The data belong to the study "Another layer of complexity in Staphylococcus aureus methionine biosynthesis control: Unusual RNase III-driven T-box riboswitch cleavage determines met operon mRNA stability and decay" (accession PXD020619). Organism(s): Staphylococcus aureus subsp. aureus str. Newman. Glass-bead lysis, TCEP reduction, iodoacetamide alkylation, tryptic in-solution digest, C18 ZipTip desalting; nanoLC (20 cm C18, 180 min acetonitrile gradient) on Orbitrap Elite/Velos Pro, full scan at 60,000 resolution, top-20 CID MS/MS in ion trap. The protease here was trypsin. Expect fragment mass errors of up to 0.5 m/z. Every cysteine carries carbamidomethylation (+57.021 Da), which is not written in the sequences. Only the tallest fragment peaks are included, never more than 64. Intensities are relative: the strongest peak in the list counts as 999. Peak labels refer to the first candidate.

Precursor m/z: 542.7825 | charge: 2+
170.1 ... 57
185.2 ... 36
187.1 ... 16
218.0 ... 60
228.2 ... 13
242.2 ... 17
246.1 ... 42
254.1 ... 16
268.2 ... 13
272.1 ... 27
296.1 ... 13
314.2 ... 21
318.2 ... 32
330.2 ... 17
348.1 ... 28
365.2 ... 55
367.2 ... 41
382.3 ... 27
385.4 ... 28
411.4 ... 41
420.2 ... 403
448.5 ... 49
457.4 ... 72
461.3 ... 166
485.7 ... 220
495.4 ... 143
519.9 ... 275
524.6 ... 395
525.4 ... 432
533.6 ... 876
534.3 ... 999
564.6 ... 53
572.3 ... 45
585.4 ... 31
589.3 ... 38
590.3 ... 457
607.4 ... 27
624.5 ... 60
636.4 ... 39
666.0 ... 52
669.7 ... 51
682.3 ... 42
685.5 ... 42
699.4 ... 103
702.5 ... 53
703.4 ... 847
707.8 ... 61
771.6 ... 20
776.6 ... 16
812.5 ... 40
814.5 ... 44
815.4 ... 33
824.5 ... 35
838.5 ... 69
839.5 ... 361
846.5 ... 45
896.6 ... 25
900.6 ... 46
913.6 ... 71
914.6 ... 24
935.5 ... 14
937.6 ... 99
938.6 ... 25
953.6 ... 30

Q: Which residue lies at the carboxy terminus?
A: Arginine [R].

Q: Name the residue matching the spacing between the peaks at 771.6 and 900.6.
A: Here the gap is 129.0, a match for glutamate (E) with its residue mass of 129.0.

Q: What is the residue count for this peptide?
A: Number of residues: 8.

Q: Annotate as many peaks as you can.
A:
  185.2 y1 +R(+10)
  314.2 y2 +E
  461.3 y3 +F
  590.3 y4 +E
  703.4 y5 +L
  839.5 y6 +K(+8)
  420.2 y6^2+
  485.7 y7^2+ +M
  246.1 b2 +NM
  382.3 b3 +K(+8)
  495.4 b4 +L
  624.5 b5 +E
  771.6 b6 +F
  900.6 b7 +E
  572.3 y4-H2O
  685.5 y5-H2O
  953.6 y7-NH3
  365.2 b3-NH3
  607.4 b5-NH3
  533.6 prec-H2O^2+

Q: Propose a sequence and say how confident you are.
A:
* NMK(+8)LEFER(+10), probability 0.99

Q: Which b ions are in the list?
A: b2, b3, b4, b5, b6 and b7.

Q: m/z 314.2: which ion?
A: The m/z 314.2 peak is y2, meaning the last 2 residues (ER), charge 1+.